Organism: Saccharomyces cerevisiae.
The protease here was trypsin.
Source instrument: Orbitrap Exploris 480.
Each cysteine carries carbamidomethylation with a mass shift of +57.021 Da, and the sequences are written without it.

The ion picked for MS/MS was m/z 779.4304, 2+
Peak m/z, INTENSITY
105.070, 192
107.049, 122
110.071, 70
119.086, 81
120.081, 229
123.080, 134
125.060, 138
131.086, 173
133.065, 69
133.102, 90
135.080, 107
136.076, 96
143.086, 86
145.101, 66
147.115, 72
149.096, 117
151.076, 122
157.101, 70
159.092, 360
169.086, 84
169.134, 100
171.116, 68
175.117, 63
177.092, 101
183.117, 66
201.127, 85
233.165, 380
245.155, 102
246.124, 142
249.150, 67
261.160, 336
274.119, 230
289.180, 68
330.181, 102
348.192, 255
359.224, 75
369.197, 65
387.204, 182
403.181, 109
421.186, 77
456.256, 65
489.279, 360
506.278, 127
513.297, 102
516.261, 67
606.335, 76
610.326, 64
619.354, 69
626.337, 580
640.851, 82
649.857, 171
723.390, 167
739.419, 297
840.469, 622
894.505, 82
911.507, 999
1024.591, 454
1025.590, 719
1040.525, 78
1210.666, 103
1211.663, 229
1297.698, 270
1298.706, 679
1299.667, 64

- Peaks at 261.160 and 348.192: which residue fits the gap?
  That is a gap of 87.032, so it matches serine (S) (residue mass 87.032).

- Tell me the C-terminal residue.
  Residue: arginine (R).

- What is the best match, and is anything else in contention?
  IFSWLATIHGGSIR (prob. 99%)

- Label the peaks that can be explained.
  - immonium H, 110.071
- immonium F, 120.081
- immonium W, 159.092
- y1, 175.117
- a2, 233.165
- internal SW-CO, 246.124
- b2, 261.160
- internal SW, 274.119
- b3-H2O, 330.181
- b3, 348.192
- internal SWL, 387.204
- internal FSW, 421.186
- y9 2+, 456.256
- y5, 489.279
- b4-H2O, 516.261
- y6, 626.337
- y7, 739.419
- y8, 840.469
- y9, 911.507
- y10, 1024.591
- y11, 1210.666
- y12, 1297.698